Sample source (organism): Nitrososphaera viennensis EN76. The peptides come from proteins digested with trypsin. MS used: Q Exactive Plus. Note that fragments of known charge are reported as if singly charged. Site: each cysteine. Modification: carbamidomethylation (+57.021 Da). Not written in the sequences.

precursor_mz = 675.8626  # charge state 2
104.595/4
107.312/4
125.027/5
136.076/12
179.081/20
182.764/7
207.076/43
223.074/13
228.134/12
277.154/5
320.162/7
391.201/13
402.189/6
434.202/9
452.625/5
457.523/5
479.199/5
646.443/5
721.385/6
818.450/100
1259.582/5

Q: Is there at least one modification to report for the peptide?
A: Yes, namely carbamylation on the N-terminus.

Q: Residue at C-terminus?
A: R, that is, arginine.

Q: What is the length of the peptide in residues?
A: 11 amino acid residues.

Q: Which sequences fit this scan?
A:
#1 [Carbamyl]-YLNVPTFNLAR, probability 85%

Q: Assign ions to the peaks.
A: 818.450 = y7; 207.076 = b1; 320.162 = b2; 434.202 = b3; 179.081 = a1; 228.134 = LN internal; 136.076 = imm(Y)

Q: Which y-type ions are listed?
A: y7.

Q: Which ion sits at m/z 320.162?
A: At m/z 320.162: b2, corresponding to the first 2 residues (YL), charge 1+.

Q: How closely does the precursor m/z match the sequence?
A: Error +1.1 ppm vs. calculated m/z 675.8619.